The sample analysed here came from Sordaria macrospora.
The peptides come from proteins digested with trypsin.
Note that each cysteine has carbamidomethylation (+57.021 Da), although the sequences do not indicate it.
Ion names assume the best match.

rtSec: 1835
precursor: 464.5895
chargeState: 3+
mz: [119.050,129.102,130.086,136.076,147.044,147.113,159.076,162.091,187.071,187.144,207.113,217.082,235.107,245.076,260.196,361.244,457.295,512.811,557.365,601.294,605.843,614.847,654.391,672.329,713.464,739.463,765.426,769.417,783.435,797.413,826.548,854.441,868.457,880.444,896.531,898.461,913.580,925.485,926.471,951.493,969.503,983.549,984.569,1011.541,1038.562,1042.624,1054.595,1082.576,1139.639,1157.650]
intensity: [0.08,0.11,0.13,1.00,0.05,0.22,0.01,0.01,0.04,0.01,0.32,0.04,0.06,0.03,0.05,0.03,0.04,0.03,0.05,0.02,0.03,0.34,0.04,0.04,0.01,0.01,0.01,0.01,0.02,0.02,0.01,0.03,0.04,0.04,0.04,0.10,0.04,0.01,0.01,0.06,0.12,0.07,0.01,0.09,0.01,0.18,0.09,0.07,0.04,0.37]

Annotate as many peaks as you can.
147.113  y1 +K
260.196  y2 +I
361.244  y3 +T
557.365  y5 +PV
713.464  y6 +R
826.548  y7 +L
913.580  y8 +S
457.295  y8++
1042.624  y9 +E
1157.650  y10 +D
614.847  y11++ +A
235.107  b2 +YA
129.102  y1-H2O
130.086  y1-NH3
512.811  y9-H2O++
1139.639  y10-H2O
605.843  y11-H2O++
207.113  a2
159.076  internal AD-CO
187.071  internal AD
217.082  internal ES
245.076  internal DE
136.076  immonium Y

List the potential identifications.
YADESLRPVTIK (confidence 99%)